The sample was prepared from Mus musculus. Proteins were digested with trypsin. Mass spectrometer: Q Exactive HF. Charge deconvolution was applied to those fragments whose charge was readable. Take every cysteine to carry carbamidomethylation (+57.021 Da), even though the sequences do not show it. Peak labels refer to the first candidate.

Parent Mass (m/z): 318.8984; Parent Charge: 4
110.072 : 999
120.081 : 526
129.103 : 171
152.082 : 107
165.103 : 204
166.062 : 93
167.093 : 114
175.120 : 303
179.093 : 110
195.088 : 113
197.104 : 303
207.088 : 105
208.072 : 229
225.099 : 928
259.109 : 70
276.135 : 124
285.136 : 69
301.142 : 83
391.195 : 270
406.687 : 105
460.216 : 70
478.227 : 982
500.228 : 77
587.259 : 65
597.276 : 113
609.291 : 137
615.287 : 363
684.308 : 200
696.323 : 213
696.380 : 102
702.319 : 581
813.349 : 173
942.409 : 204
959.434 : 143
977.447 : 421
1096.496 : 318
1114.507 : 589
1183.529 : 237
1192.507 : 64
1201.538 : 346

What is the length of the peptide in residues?
Length: 11 residues.

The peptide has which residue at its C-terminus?
Residue: arginine (R).

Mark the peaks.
[(175.12, "y1 +R"), (391.20, "y3 +SE"), (478.23, "y4 +S"), (615.29, "y5 +H"), (702.32, "y6 +S"), (977.45, "y8 +FQ"), (1114.51, "y9 +H"), (1201.54, "y10 +S"), (301.14, "y10⁴⁺"), (460.22, "y4-H2O"), (597.28, "y5-H2O"), (684.31, "y6-H2O"), (813.35, "y7-NH3"), (406.69, "y7-H2O²⁺"), (959.43, "y8-H2O"), (1096.50, "y9-H2O"), (1183.53, "y10-H2O"), (197.10, "SH-CO internal"), (207.09, "SH-H2O internal"), (225.10, "SH internal"), (276.14, "FQ internal"), (285.14, "HF internal"), (500.23, "SHFQ internal"), (110.07, "H immonium"), (120.08, "F immonium")]

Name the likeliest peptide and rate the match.
1. ASHFQSHSSER - near certain, 99%